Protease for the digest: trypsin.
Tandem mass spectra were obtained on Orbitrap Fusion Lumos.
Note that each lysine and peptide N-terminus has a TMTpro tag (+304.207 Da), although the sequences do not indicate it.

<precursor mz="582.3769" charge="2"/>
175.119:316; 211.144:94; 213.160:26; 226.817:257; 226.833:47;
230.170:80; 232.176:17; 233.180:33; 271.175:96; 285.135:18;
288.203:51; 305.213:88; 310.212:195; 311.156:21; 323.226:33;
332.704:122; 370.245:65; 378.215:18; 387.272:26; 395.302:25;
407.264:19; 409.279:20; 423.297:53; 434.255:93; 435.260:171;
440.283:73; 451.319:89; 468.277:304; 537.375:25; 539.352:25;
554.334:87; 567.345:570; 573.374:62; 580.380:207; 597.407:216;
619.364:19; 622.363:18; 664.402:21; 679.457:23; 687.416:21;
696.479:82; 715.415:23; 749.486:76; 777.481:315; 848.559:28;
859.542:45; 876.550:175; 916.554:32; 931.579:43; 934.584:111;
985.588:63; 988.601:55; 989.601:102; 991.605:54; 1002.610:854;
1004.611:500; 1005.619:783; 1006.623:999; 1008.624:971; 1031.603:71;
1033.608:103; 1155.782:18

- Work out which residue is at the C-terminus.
  That is arginine (R).

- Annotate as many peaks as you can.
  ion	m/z
y1 +R	175.119
y2 +L	288.203
y3 +V	387.272
y5 +PL	597.407
y6 +V	696.479
b1 +Y	468.277
b2 +V	567.345
b3 +P	664.402
b4 +L	777.481
b5 +V	876.550
y2-NH3	271.175
y3-NH3	370.245
y5-NH3	580.380
a1	440.283
a2	539.352
a4	749.486
a5	848.559
prec-H2O^2	573.374
int. VPL	310.212
int. VPLV	409.279
int. PLVL	423.297
tag ion	305.213

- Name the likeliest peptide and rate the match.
  YVPLVLR (confidence 99%)

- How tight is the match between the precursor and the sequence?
  Compared with the calculated m/z (582.3772), the error amounts to -0.5 ppm.